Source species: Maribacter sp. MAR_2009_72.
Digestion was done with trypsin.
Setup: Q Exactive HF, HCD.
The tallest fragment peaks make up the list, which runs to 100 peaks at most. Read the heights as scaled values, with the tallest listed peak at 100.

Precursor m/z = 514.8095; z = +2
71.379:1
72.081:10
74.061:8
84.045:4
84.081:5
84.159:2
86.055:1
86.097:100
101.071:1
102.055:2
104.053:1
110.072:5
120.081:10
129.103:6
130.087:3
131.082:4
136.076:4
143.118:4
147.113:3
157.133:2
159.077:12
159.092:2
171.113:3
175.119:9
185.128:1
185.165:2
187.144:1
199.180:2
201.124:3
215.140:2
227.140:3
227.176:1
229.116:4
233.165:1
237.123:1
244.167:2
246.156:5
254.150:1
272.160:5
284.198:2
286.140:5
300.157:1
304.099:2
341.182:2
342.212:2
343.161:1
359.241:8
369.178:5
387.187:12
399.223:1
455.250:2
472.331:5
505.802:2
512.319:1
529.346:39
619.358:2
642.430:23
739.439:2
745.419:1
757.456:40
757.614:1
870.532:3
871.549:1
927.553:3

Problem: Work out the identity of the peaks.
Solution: y1 +R = 175.119, y2 +A = 246.156, y3 +L = 359.241, y5 +GI = 529.346, y6 +L = 642.430, y7 +D = 757.456, b2 +TG = 159.077, b3 +I = 272.160, b4 +D = 387.187, y3-17 = 342.212, y5-17 = 512.319, b3-18 = 254.150, b4-18 = 369.178, a1 = 74.061, a2 = 131.082, a3 = 244.167, precursor-18^2+ = 505.802, internal-GI-28 = 143.118, internal-LA-28 = 157.133, internal-GI = 171.113, internal-LA = 185.128, internal-IL-28 = 199.180, internal-IL = 227.176, internal-LGI = 284.198, internal-GID = 286.140, internal-GIDL = 399.223, Imm-L/I = 86.097

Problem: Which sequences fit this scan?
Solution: TGIDLGILAR
Chance of being right: 0.99
Not ruled out: -

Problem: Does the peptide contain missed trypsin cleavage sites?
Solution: None present.